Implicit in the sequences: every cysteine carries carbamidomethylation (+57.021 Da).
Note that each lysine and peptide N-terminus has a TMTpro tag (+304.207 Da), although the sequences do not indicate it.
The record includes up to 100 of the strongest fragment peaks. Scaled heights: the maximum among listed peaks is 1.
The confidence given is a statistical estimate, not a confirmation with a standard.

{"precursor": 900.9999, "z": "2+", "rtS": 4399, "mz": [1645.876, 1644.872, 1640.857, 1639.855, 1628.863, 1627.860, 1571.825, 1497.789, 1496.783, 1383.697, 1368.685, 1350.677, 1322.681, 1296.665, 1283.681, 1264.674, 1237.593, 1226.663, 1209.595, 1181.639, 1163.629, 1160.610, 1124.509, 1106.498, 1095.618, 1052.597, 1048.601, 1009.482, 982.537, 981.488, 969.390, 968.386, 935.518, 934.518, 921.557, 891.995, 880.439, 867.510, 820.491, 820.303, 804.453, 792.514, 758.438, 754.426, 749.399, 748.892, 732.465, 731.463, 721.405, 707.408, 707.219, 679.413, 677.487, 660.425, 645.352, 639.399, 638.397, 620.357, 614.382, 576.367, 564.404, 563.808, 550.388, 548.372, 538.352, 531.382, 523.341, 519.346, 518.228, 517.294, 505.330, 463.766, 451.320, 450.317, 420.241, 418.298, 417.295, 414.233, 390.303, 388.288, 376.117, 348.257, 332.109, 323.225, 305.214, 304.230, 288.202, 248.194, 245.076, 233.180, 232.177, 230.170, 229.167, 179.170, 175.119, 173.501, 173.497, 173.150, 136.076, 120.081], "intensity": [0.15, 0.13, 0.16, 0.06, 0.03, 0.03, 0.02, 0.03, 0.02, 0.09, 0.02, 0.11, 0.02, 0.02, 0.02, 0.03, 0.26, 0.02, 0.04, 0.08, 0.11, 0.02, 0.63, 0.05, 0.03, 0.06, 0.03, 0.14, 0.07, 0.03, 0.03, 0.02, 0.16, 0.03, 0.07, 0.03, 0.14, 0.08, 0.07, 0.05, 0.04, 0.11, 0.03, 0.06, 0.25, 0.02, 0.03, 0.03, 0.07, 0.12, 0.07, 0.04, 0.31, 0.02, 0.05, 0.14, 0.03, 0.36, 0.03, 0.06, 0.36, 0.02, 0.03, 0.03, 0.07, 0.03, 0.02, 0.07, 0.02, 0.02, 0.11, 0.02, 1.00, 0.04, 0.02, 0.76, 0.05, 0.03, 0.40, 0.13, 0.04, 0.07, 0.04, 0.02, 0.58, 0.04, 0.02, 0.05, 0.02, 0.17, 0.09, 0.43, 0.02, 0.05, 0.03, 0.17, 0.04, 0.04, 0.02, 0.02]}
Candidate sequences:
  ISDEMEDIIK [99%]
PTMs: only the fixed ones | Molecular formula: C66[13C]14H135N13[15N]4O26S | Intensity explained: 61% | Order not fixed by the main ion series: none
Peaks accounted for: 451.320 is y(1), 564.404 is y(2), 677.487 is y(3), 792.514 is y(4), 921.557 is y(5), 1052.597 is y(6), 1181.639 is y(7), 1296.665 is y(8), 1383.697 is y(9), 418.298 is b(1), 505.330 is b(2), 620.357 is b(3), 749.399 is b(4), 880.439 is b(5), 1009.482 is b(6), 1124.509 is b(7), 1237.593 is b(8), 1350.677 is b(9), 1163.629 is y(7)-18, 1106.498 is b(7)-18, 390.303 is a(1), 721.405 is a(4), 981.488 is a(6), 1209.595 is a(8), 1322.681 is a(9), 891.995 is parent-18^2+, 245.076 is int. DE, 332.109 is int. SDE, 376.117 is int. DEM, 305.214 is tag ion

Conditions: The sample material stems from Rattus norvegicus. Sample details: material: whole brain. Protease for the digest: trypsin. The mass spectrometer used was Orbitrap Fusion, with HCD as the fragmentation method.